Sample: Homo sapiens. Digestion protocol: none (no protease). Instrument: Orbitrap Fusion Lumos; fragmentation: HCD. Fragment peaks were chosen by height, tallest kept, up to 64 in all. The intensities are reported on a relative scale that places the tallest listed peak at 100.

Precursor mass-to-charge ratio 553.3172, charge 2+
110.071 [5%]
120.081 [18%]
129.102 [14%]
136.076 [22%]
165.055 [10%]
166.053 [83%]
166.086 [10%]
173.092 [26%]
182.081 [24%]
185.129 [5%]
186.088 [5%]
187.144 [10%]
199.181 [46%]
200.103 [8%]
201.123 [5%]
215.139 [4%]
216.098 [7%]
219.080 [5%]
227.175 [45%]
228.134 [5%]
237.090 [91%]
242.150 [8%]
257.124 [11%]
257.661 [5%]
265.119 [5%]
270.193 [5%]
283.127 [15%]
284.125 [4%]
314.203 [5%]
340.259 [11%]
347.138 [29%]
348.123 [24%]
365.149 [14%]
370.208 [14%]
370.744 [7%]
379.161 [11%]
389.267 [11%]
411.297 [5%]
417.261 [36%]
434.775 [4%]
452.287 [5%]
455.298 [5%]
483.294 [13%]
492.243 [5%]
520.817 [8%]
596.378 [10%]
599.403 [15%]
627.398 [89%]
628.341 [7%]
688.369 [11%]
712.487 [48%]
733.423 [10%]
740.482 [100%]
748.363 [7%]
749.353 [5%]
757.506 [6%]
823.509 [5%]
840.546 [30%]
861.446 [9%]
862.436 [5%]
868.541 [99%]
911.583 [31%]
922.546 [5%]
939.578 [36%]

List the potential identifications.
LLIAGQINTY
Match confidence: 99%
Lower-ranked matches: none

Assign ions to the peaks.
{"136.076": "Y immonium", "182.081": "y1+", "199.181": "a2+", "227.175": "b2+", "265.119": "y2-H2O+", "283.127": "y2+", "340.259": "b3+", "379.161": "y3-H2O+", "411.297": "b4+", "492.243": "y4-H2O+", "596.378": "b6+", "748.363": "y7-H2O+", "749.353": "y7-NH3+", "823.509": "b8+", "861.446": "y8-H2O+", "862.436": "y8-NH3+"}
Likely also present: RLFPLIQAM[Oxidation], charge 2, m/z 552.82; its peaks: y1+ 166.053, y2+ 237.090, b2+ 270.193, y3+ 365.149, b3+ 417.261, b5+ 627.398, y6+ 688.369, b6+ 740.482, b7+ 868.541, b8+ 939.578